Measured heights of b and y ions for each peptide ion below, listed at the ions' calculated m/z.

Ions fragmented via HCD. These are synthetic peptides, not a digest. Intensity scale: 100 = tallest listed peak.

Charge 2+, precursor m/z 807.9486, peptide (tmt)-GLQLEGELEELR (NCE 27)
175.119 36 y1
287.192 10 b1
288.203 100 y2
400.276 22 b2
417.246 25 y3
528.334 19 b3
641.418 19 b4
659.372 25 y5
770.461 39 b5
845.436 35 y7
956.525 28 b7
974.479 13 y8
1087.563 12 y9
1198.652 19 b9
1215.622 10 y10
1327.694 31 b10
1328.706 18 y11
1440.778 8 b11

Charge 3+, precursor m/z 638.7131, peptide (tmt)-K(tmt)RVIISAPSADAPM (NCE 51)
150.058 5 y1
247.111 100 y2
294.218 1 b1++
318.148 1 y3
372.268 10 b2++
421.802 5 b3++
478.344 9 b4++
534.887 7 b5++
578.403 22 b6++
587.428 5 b1
613.921 8 b7++
662.447 2 b8++
705.964 3 b9++
743.529 2 b2
798.995 2 b11++
1155.798 1 b6

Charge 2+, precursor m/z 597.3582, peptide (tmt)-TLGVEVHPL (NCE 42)
229.155 88 y2
331.218 16 b1
366.214 3 y3
444.302 12 b2
501.323 32 b3
600.392 36 b4
729.434 100 b5
828.503 21 b6